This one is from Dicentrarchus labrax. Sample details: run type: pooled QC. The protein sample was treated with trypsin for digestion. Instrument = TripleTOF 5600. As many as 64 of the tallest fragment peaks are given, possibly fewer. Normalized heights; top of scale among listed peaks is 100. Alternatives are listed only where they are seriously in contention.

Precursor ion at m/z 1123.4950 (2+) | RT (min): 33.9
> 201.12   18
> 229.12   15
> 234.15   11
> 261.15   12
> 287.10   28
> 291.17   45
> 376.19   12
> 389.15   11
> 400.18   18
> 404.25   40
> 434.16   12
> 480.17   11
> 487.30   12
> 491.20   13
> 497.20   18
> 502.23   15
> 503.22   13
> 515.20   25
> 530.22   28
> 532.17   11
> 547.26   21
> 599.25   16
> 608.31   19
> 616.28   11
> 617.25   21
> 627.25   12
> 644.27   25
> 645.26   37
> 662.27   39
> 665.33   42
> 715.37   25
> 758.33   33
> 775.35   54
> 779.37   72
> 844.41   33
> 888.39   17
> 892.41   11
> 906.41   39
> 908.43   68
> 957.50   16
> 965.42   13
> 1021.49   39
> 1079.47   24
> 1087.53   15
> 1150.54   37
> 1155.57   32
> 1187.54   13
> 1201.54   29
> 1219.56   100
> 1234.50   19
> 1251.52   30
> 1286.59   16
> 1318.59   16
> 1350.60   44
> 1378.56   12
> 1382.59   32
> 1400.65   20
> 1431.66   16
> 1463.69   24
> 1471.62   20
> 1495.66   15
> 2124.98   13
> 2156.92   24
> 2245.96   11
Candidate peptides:
#1 DIGNDFLM[Oxidation]C[Propionamide]EIENGGM[Oxidation]LGSK (0.99)
PTMs: oxidation on M8, propionamide on C9 and oxidation on M16
Elemental formula: C92H148N24O35S3
Explained intensity: 51%
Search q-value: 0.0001
Precursor neutral mass: 2244.975 Da
Order not fixed by the main ion series: D1-I2, G3-N4, M8-C9, G15-M16, S19-K20
Assignments: y8 779.37; y9 908.43; b7 775.35; y3 291.17; y7 665.33; y4 404.25; y10 1021.49; b6 662.27; y11 1150.54; b6-17 645.26; y9-64 844.41; b7-17 758.33; int GND 287.10; b5 515.20; b6-18 644.27; y8-64 715.37; y13 1471.62; y6 608.31; b5-18 497.20; b4 400.18; a2 201.12; y10-64 957.50; b2 229.12; int DFL 376.19; int GNDF 434.16; parent 2245.96; y2 234.15